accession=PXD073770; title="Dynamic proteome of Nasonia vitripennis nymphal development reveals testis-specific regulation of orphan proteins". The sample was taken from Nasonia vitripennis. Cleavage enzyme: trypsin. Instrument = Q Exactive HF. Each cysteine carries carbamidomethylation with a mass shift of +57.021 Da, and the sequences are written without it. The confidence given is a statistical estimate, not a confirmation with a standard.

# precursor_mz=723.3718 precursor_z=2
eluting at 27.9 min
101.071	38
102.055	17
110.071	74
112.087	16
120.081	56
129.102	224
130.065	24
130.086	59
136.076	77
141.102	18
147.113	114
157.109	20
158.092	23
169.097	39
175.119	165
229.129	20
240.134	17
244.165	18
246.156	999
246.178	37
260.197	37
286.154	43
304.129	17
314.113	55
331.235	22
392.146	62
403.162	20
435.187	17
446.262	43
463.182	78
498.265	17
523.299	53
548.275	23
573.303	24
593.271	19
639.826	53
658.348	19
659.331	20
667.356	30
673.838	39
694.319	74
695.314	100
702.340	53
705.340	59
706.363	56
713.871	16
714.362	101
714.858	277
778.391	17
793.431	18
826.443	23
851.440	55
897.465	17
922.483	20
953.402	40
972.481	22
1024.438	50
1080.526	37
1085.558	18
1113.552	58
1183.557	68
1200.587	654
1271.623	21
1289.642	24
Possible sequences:
1. RLSSEEQAALDAR, probability 99%
Elemental formula: C58H100N20O23
Calculated mass: 1444.7270 Da
Explained intensity: 55%
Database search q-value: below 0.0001
Protein match: RRM domain-containing protein (A0A7M7Q6E7)
Measured neutral mass: 1444.729 Da
Residues the ladder does not order: L2-E5, Q7-A9
Marked peaks: 246.156 = y(2), 1200.587 = b(11), 714.858 = precursor-NH3²⁺, 175.119 = y(1), 714.362 = precursor-H2O²⁺, 1183.557 = b(11)-NH3, 702.340 = b(6), 101.071 = Imm-Q, 573.303 = b(5), 1289.642 = y(12), 158.092 = y(1)-NH3, 972.481 = b(9), 1271.623 = b(12), 229.129 = y(2)-NH3, 157.109 = y(1)-H2O, 1085.558 = b(10), 102.055 = Imm-E, 112.087 = Imm-R-NH3